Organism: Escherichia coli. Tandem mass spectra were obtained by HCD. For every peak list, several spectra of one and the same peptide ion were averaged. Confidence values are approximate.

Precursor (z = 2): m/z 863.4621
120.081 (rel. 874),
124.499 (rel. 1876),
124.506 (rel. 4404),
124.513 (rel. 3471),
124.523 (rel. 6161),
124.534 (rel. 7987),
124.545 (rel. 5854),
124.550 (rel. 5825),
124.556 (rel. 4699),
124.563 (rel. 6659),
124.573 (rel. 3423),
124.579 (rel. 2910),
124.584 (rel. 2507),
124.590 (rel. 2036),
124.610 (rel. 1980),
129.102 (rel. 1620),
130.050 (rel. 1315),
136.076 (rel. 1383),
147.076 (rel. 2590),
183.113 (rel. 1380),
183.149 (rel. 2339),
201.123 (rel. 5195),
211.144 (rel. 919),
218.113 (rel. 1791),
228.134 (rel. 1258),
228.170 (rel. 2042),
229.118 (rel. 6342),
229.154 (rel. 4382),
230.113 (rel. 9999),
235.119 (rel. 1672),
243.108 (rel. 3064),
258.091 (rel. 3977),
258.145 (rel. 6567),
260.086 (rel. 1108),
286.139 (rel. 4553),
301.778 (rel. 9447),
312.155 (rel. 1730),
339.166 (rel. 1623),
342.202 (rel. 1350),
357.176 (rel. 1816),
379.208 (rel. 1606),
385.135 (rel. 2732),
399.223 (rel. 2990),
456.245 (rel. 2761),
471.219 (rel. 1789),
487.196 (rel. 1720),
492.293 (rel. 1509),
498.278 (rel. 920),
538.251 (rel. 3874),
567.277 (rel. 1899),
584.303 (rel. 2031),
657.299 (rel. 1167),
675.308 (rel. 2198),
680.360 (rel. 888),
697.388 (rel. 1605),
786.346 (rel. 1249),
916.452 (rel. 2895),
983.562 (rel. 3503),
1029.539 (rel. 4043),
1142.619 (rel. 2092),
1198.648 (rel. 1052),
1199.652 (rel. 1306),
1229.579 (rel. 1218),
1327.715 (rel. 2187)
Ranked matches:
  IDLNQLLIQHPSATY (0.99)
Modifications: none
Theoretical neutral mass: 1724.9097 Da
Bond coverage: 8 of 14
Order not shown by the fragments: I1-D2, I8-Q9, P11-Y15
Annotated peaks:
120.081 (rel. 874) (?),
124.499 (rel. 1876) (?),
124.506 (rel. 4404) (?),
124.513 (rel. 3471) (?),
124.523 (rel. 6161) (?),
124.534 (rel. 7987) (?),
124.545 (rel. 5854) (?),
124.550 (rel. 5825) (?),
124.556 (rel. 4699) (?),
124.563 (rel. 6659) (?),
124.573 (rel. 3423) (?),
124.579 (rel. 2910) (?),
124.584 (rel. 2507) (?),
124.590 (rel. 2036) (?),
124.610 (rel. 1980) (?),
129.102 (rel. 1620) (?),
130.050 (rel. 1315) (?),
136.076 (rel. 1383) (immonium Y),
147.076 (rel. 2590) (?),
183.113 (rel. 1380) (?),
183.149 (rel. 2339) (?),
201.123 (rel. 5195) (a(2)),
211.144 (rel. 919) (?),
218.113 (rel. 1791) (?),
228.134 (rel. 1258) (?),
228.170 (rel. 2042) (?),
229.118 (rel. 6342) (b(2)),
229.154 (rel. 4382) (?),
230.113 (rel. 9999) (?),
235.119 (rel. 1672) (?),
243.108 (rel. 3064) (?),
258.091 (rel. 3977) (?),
258.145 (rel. 6567) (?),
260.086 (rel. 1108) (?),
286.139 (rel. 4553) (?),
301.778 (rel. 9447) (?),
312.155 (rel. 1730) (?),
339.166 (rel. 1623) (?),
342.202 (rel. 1350) (b(3)),
357.176 (rel. 1816) (internal PSAT),
379.208 (rel. 1606) (internal IQH),
385.135 (rel. 2732) (?),
399.223 (rel. 2990) (?),
456.245 (rel. 2761) (b(4)),
471.219 (rel. 1789) (internal DLNQ),
487.196 (rel. 1720) (?),
492.293 (rel. 1509) (internal LIQH),
498.278 (rel. 920) (?),
538.251 (rel. 3874) (y(5)),
567.277 (rel. 1899) (b(5)-NH3),
584.303 (rel. 2031) (b(5)),
657.299 (rel. 1167) (y(6)-H2O),
675.308 (rel. 2198) (y(6)),
680.360 (rel. 888) (b(6)-NH3),
697.388 (rel. 1605) (b(6)),
786.346 (rel. 1249) (y(7)-NH3),
916.452 (rel. 2895) (y(8)),
983.562 (rel. 3503) (?),
1029.539 (rel. 4043) (y(9)),
1142.619 (rel. 2092) (y(10)),
1198.648 (rel. 1052) (?),
1199.652 (rel. 1306) (?),
1229.579 (rel. 1218) (?),
1327.715 (rel. 2187) (?)